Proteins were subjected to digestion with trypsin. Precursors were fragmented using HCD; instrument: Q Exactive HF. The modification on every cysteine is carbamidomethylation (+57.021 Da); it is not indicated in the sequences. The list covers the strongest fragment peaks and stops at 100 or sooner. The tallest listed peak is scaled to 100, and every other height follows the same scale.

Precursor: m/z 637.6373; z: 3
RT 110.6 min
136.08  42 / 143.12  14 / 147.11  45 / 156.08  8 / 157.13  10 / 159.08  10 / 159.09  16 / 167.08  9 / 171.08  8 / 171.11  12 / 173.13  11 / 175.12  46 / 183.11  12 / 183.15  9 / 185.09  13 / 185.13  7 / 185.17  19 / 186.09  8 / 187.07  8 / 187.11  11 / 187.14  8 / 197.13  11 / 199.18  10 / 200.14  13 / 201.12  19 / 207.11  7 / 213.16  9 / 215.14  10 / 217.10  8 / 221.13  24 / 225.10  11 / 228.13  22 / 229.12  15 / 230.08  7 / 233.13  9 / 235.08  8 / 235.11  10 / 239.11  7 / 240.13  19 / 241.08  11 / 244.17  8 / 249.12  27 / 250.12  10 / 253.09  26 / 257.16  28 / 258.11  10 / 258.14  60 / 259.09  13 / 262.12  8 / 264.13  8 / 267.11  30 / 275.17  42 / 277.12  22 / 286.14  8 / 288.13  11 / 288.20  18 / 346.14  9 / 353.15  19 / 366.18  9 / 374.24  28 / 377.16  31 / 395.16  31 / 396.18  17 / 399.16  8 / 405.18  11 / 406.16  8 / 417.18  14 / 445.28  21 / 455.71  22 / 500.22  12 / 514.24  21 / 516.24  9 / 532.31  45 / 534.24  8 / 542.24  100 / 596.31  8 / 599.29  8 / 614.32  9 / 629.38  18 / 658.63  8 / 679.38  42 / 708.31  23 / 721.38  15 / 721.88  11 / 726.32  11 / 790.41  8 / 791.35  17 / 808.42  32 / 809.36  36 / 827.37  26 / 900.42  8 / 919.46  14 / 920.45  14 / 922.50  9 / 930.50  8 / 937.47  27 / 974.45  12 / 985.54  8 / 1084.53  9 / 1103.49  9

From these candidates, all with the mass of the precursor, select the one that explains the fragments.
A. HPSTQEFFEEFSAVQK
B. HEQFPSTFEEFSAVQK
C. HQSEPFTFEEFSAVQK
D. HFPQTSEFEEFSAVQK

B, i.e. HEQFPSTFEEFSAVQK. Count of matched b and y ions: 12 for A, 16 for B, 14 for C and 12 for D.

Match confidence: confident
Peak identities: AV-CO internal at 143.12, y1+ at 147.11, SA internal at 159.08, PS-H2O internal at 167.08, AV internal at 171.11, PS internal at 185.09, VQ-CO internal at 200.14, FS-CO internal at 207.11, FS-H2O internal at 217.10, TF-CO internal at 221.13, VQ internal at 228.13, FS internal at 235.11, a2+ at 239.11, TF internal at 249.12, y2-H2O+ at 257.16, EQ internal at 258.11, y2-NH3+ at 258.14, b2+ at 267.11, y2+ at 275.17, FE internal at 277.12, PST internal at 286.14, y3+ at 374.24, b3-H2O+ at 377.16, b3+ at 395.16, b7-H2O++ at 405.18, FEE internal at 406.16, y4+ at 445.28, y5+ at 532.31, b4+ at 542.24, y6+ at 679.38, b6-H2O+ at 708.31, b6+ at 726.32, y7-H2O+ at 790.41, y7+ at 808.42, b7-H2O+ at 809.36, b7+ at 827.37, y8-H2O+ at 919.46, y8-NH3+ at 920.45, y8+ at 937.47, b8+ at 974.45, y9+ at 1084.53, b9+ at 1103.49